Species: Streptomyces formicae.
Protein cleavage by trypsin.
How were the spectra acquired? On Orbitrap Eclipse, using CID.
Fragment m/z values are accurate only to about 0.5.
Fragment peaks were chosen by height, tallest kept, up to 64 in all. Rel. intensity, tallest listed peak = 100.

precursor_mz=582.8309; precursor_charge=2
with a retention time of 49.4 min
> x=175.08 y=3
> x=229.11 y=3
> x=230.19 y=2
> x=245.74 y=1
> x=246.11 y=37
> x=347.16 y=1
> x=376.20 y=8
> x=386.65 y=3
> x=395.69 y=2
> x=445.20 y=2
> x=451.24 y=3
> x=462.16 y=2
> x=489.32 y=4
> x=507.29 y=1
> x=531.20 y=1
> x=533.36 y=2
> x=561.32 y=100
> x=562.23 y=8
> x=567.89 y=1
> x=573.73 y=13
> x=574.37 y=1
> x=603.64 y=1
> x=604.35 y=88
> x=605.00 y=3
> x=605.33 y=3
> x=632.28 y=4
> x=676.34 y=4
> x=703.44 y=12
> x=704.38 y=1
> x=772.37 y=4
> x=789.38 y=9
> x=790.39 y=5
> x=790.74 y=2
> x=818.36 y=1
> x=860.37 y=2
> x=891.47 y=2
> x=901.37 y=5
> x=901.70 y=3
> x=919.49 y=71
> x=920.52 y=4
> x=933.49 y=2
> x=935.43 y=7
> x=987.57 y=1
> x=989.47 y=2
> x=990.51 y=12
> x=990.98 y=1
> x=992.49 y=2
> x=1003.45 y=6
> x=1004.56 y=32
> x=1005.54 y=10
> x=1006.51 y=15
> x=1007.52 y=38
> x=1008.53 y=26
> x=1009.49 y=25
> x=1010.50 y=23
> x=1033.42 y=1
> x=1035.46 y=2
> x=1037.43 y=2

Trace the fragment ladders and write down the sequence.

With m/z 582.8309 and charge 2+, the precursor has a neutral mass of 1163.647 Da.

With water plus a proton (19.018) as the starting point, the y ladder from the C-terminus reads:
y1 175.08: +156.06 = R
y2 246.11: +71.03 = A
y4 462.16: +216.05 = a mass that would fit D + T, or E + S
y5 561.32: +99.16 = V
y6 676.34: +115.02 = D
y7 789.38: +113.04 = L/I
Going from the last y ion to the whole peptide (MH+): 375.27 = A with the terminal +304.21

b ions: N-terminus first, starting mass one proton (1.007):
b1 376.20: +375.19 = A with the terminal +304.21
b2 489.32: +113.12 = L/I
b3 604.35: +115.03 = D
b4 703.44: +99.09 = V
b6 919.49: +216.05 = a mass that would fit D + T, or E + S
b7 990.51: +71.02 = A
How far from the last b ion to MH+ minus water? 156.13 = R

So far the sequence reads (tmtpro)-ALDV[216.05 Da]AR, with masses in place of the unread parts. Each L may be isoleucine.

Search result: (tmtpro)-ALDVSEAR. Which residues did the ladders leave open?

Gap 216.05 -> SE (216.075)
The whole peptide comes to 1163.647 Da, against 1163.647 measured.

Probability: 0.99
Peak labels: 175.08: y1 | 246.11: y2 | 462.16: y4 | 561.32: y5 | 676.34: y6 | 789.38: y7 | 376.20: b1 | 489.32: b2 | 604.35: b3 | 703.44: b4 | 919.49: b6 | 990.51: b7 | 229.11: y2-17 | 901.37: b6-18 | 573.73: precursor-18^2 | 562.23: y5+i | 704.38: b4+i | 920.52: b6+i